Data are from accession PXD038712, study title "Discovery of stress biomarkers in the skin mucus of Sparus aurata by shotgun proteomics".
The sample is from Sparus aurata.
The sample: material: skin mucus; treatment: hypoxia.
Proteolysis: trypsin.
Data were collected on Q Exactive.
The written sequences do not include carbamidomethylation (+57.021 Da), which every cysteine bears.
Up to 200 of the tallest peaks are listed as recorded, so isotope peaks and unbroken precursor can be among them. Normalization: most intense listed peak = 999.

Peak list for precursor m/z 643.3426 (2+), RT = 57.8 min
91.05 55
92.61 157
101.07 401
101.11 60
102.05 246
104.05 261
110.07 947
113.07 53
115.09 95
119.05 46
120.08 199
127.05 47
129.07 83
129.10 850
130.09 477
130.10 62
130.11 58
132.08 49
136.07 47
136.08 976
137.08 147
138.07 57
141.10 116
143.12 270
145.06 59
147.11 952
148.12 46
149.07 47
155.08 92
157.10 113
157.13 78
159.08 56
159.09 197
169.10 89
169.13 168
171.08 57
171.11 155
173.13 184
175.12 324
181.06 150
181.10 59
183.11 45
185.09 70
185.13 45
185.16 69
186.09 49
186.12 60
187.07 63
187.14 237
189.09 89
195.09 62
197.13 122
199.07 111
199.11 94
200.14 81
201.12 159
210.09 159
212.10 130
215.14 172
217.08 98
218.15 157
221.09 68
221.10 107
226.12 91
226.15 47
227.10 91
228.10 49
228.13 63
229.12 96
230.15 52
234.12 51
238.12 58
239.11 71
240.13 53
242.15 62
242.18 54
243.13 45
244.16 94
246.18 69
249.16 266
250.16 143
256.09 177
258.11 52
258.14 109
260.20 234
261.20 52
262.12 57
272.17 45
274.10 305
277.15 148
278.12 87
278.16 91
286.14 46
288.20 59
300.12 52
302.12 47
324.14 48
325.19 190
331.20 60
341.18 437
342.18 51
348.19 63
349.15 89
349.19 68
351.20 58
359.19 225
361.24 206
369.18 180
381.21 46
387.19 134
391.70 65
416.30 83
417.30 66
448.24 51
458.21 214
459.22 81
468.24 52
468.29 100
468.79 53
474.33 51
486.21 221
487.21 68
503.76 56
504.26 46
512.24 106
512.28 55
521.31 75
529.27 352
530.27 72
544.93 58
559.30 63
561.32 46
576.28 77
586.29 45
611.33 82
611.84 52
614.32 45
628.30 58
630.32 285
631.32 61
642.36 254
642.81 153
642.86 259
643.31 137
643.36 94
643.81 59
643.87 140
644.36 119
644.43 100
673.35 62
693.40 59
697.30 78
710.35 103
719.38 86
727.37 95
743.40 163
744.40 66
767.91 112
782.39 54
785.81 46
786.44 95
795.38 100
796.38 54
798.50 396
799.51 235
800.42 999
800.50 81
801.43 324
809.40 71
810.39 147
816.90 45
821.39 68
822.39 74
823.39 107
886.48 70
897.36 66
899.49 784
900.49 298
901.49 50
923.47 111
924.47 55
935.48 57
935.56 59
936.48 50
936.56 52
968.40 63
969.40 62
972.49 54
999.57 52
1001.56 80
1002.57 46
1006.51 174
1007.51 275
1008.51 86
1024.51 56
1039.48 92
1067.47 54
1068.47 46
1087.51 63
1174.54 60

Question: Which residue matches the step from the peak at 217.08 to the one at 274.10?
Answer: The gap equals 57.02 and corresponds to glycine (G), which has a residue mass of 57.02.

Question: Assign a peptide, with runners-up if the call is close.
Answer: ESGIVGLTPQER (prob. 99%)

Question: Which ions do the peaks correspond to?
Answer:
101.07 imm(Q)
102.05 a1
175.12 y1
189.09 a2
199.07 b2-18
217.08 b2
240.13 internal-SGI-18
256.09 b3-18
258.14 internal-SGI
274.10 b3
359.19 a4
369.18 b4-18
387.19 b4
468.24 b5-18
512.24 y4-17
529.27 y4
530.27 y4 iso1
630.32 y5
631.32 y5 iso1
743.40 y6
744.40 y6 iso1
800.42 y7
801.43 y7 iso1
899.49 y8
900.49 y8 iso1
901.49 y8 iso2
Apparently also in the isolation window: YGQHPNIITLK, charge 2, m/z 642.36; its peaks: y1 147.11, b2 221.09, y2 260.20, b3 349.15, y3 361.24, y4 474.33, b4 486.21, b6 697.30, y7 798.50, b7 810.39, b8 923.47, y8 935.56, b9 1024.51